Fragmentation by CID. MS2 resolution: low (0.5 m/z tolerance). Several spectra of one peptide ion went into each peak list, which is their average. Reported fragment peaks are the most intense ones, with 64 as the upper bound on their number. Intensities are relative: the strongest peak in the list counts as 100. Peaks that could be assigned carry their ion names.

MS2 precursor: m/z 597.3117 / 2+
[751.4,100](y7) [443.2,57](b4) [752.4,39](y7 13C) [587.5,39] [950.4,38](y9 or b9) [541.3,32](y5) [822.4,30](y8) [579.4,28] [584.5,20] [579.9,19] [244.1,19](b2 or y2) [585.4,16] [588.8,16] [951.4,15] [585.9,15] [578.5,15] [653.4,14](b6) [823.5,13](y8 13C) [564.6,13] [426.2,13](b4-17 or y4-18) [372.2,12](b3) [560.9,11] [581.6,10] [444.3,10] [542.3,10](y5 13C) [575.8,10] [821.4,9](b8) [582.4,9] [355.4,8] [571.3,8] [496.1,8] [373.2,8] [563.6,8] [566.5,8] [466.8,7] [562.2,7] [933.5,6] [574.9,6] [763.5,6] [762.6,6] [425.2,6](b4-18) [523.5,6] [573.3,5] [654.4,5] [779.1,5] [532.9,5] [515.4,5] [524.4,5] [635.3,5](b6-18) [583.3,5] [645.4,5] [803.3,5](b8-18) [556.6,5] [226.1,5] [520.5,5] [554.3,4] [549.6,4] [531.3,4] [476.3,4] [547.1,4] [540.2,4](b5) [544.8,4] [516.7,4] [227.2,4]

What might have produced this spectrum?
DQQAPLPAEPK (prob. 0.99)